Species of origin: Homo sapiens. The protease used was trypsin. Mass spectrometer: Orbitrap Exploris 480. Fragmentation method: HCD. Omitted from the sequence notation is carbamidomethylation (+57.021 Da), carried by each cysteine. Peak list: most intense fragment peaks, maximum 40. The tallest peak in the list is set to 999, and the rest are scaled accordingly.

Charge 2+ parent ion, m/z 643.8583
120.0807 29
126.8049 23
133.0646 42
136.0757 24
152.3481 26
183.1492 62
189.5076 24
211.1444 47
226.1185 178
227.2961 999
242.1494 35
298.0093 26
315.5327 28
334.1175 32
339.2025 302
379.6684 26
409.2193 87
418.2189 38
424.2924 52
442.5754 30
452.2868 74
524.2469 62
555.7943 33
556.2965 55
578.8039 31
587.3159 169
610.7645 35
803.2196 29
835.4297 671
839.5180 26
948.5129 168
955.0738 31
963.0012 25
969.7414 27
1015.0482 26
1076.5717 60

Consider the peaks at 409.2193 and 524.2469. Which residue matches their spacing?
Taking the difference yields 115.0276, in agreement with asparagine (N) with deamidation, residue mass 115.0269.

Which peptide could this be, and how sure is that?
1. LPQLPITN[Deamidated]FSR | 99%

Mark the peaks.
835.43 y7; 339.20 b3; 226.12 int PQ; 587.32 y10(2+); 948.51 y8; 409.22 y3; 452.29 b4; 183.15 a2; 524.25 y4; 1076.57 y9; 424.29 a4; 211.14 b2; 418.22 y7(2+); 242.15 int QL; 578.80 y10-NH3(2+); 120.08 immonium F

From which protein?
Filamin-A (FLNA, P21333), residues 180 to 190.

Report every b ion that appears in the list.
b2, b3 and b4.